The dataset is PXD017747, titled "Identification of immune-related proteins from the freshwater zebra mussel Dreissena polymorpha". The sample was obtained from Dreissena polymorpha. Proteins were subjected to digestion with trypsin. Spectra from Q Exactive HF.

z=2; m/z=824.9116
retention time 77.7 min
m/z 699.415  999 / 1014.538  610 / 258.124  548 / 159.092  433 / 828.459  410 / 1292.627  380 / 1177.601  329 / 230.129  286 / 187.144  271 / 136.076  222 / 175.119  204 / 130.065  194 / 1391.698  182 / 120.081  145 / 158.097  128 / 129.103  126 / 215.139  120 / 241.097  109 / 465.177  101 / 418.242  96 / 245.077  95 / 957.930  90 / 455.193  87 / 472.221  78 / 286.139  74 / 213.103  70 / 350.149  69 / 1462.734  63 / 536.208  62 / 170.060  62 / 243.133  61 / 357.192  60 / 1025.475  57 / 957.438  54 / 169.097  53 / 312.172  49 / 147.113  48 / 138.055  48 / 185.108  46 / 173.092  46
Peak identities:
mz,ion
175.119,y1+ +R
418.242,y4+ +TAA
699.415,y7+ +PAI
828.459,y8+ +E
1014.538,y9+ +W
1177.601,y10+ +Y
1292.627,y11+ +D
1391.698,y12+ +V
1462.734,y13+ +A
258.124,b2+ +WA
357.192,b3+ +V
472.221,b4+ +D
230.129,a2+
169.097,internal PA
173.092,internal TA
187.144,internal IT-CO
215.139,internal IT
286.139,internal AVD
350.149,internal YW
465.177,internal DYW
136.076,imm. Y
159.092,imm. W
Likeliest peptide: WAVDYWEPAITAAR
Confidence in the match: confident, 99%
Mods: none
Calculated monoisotopic mass: 1647.8045 Da
Precursor error: +2.5 ppm
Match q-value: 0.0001
Protein match: Uncharacterized protein (DPMN_055763, A0A9D4CT79)
Precursor neutral mass: 1647.809 Da